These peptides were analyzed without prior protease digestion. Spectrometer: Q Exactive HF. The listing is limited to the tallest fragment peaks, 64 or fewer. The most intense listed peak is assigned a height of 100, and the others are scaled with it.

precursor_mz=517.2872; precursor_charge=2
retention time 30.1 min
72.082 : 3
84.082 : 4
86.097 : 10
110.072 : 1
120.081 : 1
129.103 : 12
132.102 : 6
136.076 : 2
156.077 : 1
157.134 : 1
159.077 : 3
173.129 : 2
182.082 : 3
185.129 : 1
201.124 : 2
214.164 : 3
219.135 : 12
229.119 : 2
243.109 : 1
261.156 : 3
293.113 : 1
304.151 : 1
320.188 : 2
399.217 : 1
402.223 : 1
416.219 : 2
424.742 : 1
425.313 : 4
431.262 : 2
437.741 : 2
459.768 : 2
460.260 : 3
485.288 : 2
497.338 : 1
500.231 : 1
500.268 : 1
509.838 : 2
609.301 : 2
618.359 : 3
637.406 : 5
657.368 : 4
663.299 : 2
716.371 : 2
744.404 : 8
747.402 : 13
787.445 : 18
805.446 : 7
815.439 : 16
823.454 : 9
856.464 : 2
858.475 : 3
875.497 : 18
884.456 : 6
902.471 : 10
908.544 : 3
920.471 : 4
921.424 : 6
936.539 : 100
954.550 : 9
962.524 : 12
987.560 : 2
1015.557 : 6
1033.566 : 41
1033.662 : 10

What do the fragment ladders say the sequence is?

The precursor appears at m/z 517.2872 with charge 2+; its neutral mass is 1032.560 Da.

y series, C-terminal end first, starting from the mass of water plus a proton (19.018):
y1 132.102: +113.084 = L/I
y2 219.135: +87.033 = S
y ion 618.359: +399.224 = a gap of unknown composition
y ion 747.402: +129.043 = E
y ion 875.497: +128.095 = K
y ion 962.524: +87.027 = S
The gap from the last y ion to the whole peptide (MH+) is 71.04, which corresponds to A

In the b series, reading runs from the N-terminus and begins at a proton (1.007):
b2 159.077: +158.070 = a gap that fits A + S, or G + T (order open)
b4 416.219: +257.142 = a gap that fits E + K, or R + T (order open)
b ion 716.371: +300.152 = a gap of unknown composition
b ion 815.439: +99.068 = V
b ion 902.471: +87.032 = S
What is left from the last b ion to MH+ less water: 113.09 = L/I

Putting the steps together: ASKE[300.152]VSL. This is not a full sequence. L stands for leucine or isoleucine, which have the same mass.

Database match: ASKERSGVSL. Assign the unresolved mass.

Gap 300.152 -> RSG (300.155)
Peptide mass: 1032.556 Da (calculated).

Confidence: almost certain
Marked peaks:
mz,ion
132.102,y1 +L
219.135,y2 +S
618.359,y6
747.402,y7 +E
875.497,y8 +K
962.524,y9 +S
159.077,b2 +AS
416.219,b4 +KE
716.371,b7 +RSG
815.439,b8 +V
902.471,b9 +S
201.124,y2-H2O
858.475,y8-NH3
399.217,b8-H2O(2+)
884.456,b9-H2O
787.445,a8
1033.566,p
72.082,V immonium
84.082,K-NH3 immonium
86.097,L/I immonium